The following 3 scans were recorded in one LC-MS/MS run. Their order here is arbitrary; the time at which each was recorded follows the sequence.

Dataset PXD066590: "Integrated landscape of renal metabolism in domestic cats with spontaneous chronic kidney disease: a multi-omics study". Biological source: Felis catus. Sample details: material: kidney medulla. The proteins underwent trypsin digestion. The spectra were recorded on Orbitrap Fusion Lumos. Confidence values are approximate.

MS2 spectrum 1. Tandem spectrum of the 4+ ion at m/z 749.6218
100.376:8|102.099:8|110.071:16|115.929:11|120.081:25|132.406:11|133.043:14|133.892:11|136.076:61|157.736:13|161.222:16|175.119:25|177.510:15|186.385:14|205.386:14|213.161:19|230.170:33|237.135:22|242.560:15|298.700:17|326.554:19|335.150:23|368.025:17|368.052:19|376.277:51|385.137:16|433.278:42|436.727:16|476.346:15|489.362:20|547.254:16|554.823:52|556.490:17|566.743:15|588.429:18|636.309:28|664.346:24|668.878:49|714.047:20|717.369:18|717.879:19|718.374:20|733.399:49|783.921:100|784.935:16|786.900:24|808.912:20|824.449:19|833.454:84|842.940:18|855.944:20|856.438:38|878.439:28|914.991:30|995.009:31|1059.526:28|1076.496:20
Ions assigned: y1 = 175.12; y5 2+ = 433.28; y7 2+ = 554.82; y9 2+ = 668.88; y10 2+ = 733.40; y11 2+ = 783.92; y12 2+ = 833.45; y13 2+ = 914.99; y14 2+ = 995.01; y15 2+ = 1059.53; b2 = 237.14; b7 = 636.31; b9 = 878.44; y12-H2O 2+ = 824.45; b6-H2O = 547.25; immonium H = 110.07; immonium C(cam) = 133.04; immonium Y = 136.08; intact tag = 230.17
Suggested sequence: VHSPSGALEEC[+57.0215]YVTEIDQDK[+229.1629]YAVR
Assignment confidence: firm, 99%
RT (min): 88.6

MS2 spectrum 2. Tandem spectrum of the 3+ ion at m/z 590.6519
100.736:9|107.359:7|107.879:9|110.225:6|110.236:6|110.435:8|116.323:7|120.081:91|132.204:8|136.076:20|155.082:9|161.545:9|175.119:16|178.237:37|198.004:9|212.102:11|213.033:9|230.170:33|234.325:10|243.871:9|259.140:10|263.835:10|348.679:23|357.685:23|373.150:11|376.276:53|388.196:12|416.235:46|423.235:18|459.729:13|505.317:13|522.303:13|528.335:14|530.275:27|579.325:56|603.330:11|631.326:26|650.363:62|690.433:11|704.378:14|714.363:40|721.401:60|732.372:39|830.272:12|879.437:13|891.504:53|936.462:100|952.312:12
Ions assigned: y1 = 175.12; y3 = 423.24; y4 = 522.30; y5 = 579.33; y6 = 650.36; y7 = 721.40; y9 = 891.50; b2 = 416.24; b3 = 530.28; b4 = 631.33; b5 = 732.37; b6 = 879.44; b7 = 936.46; y2-NH3 = 259.14; y7-NH3 = 704.38; b5-H2O = 714.36; a4 = 603.33; immonium F = 120.08; intact tag = 230.17
Suggested sequence: [+229.1629]-AN[+0.9840]NTTFGLAAGVFTR
Assignment confidence: good, 95%
RT (min): 137.3

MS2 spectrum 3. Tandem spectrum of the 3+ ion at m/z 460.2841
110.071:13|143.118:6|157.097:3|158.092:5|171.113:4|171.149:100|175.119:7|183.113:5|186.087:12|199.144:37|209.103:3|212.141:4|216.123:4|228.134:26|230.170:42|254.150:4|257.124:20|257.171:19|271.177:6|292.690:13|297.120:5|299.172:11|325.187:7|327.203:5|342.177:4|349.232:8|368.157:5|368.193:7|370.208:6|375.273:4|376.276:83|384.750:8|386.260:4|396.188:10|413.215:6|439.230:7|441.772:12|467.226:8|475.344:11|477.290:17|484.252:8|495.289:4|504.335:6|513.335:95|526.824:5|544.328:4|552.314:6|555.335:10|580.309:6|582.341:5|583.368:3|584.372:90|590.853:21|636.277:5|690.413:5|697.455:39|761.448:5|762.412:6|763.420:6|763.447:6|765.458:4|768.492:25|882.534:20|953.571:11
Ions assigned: y1 = 376.28; y2 = 513.34; y2 2+ = 257.17; y3 = 584.37; y3 2+ = 292.69; y4 = 697.46; y4 2+ = 349.23; y5 = 768.49; y5 2+ = 384.75; y6 = 882.53; y6 2+ = 441.77; y7 = 953.57; y7 2+ = 477.29; y8 2+ = 526.82; y9 2+ = 555.34; y10 2+ = 590.85; b2 = 199.14; b4 = 327.20; y10-NH3 2+ = 582.34; a2 = 171.15; int VA-CO = 143.12; int GV = 157.10; int AN-CO = 158.09; int VA = 171.11; int AN = 186.09; int AH = 209.10; int VAG = 228.13; int ANA = 257.12; int NAL = 299.17; int GVAN = 342.18; int ANAL = 370.21; immonium H = 110.07; intact tag = 230.17
Suggested sequence: VVAGVANALAHK[+229.1629]
Assignment confidence: firm, 99%
RT (min): 30.3